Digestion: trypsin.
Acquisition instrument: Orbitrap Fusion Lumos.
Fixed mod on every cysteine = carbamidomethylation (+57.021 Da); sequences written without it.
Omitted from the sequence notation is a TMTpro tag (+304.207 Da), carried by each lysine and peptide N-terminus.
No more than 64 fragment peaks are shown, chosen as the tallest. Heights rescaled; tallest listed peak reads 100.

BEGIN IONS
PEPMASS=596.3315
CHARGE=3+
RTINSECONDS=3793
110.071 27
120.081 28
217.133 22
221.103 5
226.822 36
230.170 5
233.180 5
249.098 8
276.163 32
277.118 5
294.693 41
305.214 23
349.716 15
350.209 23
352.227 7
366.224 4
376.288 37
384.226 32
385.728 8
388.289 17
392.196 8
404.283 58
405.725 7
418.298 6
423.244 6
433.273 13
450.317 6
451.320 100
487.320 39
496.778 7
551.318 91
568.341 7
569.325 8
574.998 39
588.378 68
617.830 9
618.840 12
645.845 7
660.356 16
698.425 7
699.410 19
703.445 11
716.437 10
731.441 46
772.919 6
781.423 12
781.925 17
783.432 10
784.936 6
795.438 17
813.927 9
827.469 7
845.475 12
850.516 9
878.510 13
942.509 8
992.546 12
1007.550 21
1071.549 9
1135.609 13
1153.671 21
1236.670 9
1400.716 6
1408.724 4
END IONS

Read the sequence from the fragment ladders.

The neutral mass of the precursor (m/z 596.3315, 3+) is 1785.973 Da.

Series: y; read from: C-terminus; start: water plus a proton (19.018):
y1 451.320: +432.302 = K(+304.21)
y2 588.378: +137.058 = H
y3 716.437: +128.059 = Q
y4 845.475: +129.038 = E
y5 992.546: +147.071 = F
y7 1236.670: +244.124 = possibly F + P, or L/I + M
From the end of the y ladder to the whole peptide (MH+): 550.31 = possibly M(+15.99) + V, after taking off the terminal +304.21

Starting from a proton (1.007), the b series reads from the N-terminus:
b1 404.283: +403.276 = V with the terminal +304.21
b2 551.318: +147.035 = M(+15.99)
b4 795.438: +244.120 = possibly F + P, or L/I + M
b5 942.509: +147.071 = F
b6 1071.549: +129.040 = E
What remains between the final b ion and the whole peptide (MH+, less water)? 697.42 = a stretch of undetermined residues

So far the sequence reads VM[+15.9949]<244.120>FEQHK, with masses in place of the unread parts.

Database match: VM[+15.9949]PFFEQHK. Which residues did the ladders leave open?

Gap 244.120 -> PF (244.121)
The peptide's calculated mass is 1785.973 Da.

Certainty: 99%
Assignments:
451.32,y1
551.32,b2
588.38,y2
404.28,b1
731.44,b4-CH4SO
294.69,y2++
575.00,precursor-CH4SO+++
487.32,b2-CH4SO
376.29,a1
120.08,imm F
110.07,imm H
350.21,y3-NH3++
305.21,tag ion
1007.55,b6-CH4SO
699.41,y3-NH3
795.44,b4
878.51,b5-CH4SO
1135.61,b7-CH4SO
618.84,y7++
845.48,y4
992.55,y5
716.44,y3
1071.55,b6
1236.67,y7
942.51,b5
392.20,internal-PFF
698.43,y3-H2O
496.78,y5++
827.47,y4-H2O
423.24,y4++
277.12,internal-FE